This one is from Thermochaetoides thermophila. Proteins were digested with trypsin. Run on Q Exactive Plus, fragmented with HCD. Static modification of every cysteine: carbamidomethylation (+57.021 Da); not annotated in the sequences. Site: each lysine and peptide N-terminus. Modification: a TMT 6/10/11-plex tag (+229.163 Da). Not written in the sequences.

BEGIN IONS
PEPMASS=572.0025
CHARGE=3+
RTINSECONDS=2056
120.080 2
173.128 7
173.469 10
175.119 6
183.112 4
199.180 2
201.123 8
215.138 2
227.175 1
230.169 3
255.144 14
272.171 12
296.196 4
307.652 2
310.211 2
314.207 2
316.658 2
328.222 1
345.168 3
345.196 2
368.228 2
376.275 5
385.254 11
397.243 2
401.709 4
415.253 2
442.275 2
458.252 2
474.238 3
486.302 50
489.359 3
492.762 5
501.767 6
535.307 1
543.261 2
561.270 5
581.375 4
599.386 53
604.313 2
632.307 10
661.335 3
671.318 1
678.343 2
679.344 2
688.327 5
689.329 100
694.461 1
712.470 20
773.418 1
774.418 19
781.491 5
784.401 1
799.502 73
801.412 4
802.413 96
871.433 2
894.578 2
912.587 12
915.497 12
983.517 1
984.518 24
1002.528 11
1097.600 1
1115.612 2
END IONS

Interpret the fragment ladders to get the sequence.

For precursor m/z 572.0025 and charge 3+: neutral mass 1712.986 Da.

From a start of water plus a proton (19.018), the y ions read from the C-terminal end:
y1 175.119: +156.101 = R
y2 272.171: +97.052 = P
y3 385.254: +113.083 = L/I
y4 486.302: +101.048 = T
y5 599.386: +113.084 = L/I
y6 712.470: +113.084 = L/I
y7 799.502: +87.032 = S
y8 912.587: +113.085 = L/I
Gap from the last y ion to MH+: 801.41 = unidentified residues

b series (read from the N-terminus; start 1.007, a proton):
b1 345.196: +344.189 = D with the terminal +229.16
b2 474.238: +129.042 = E
b3 561.270: +87.032 = S
b4 632.307: +71.037 = A
b5 689.329: +57.022 = G
b6 802.413: +113.084 = L/I
b7 915.497: +113.084 = L/I
b8 1002.528: +87.031 = S
b9 1115.612: +113.084 = L/I

The matched sequence, DESAGLISLLTLPR, has a theoretical mass of 1712.988 Da. Note that the steps do not separate L from I.

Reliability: almost certain, 99%
Peak assignments: y1 175.12 | y2 272.17 | y3 385.25 | y4 486.30 | y5 599.39 | y6 712.47 | y7 799.50 | y8 912.59 | b1 345.20 | b2 474.24 | b3 561.27 | b4 632.31 | b5 689.33 | b6 802.41 | b7 915.50 | b8 1002.53 | b9 1115.61 | y2-NH3 255.14 | y3-NH3 368.23 | y5-H2O 581.38 | y6-H2O 694.46 | y7-H2O 781.49 | y8-H2O 894.58 | b3-H2O 543.26 | b5-H2O 671.32 | b6-H2O 784.40 | b8-H2O 984.52 | b9-H2O 1097.60 | a4 604.31 | a5 661.34 | a6 774.42 | IS-CO internal 173.13 | IS-H2O internal 183.11 | LI-CO internal 199.18 | IS internal 201.12 | LT internal 215.14 | LI internal 227.18 | LIS-H2O internal 296.20 | LLT-H2O internal 310.21 | LIS internal 314.21 | LLT internal 328.22 | SLLT internal 415.25 | intact tag 230.17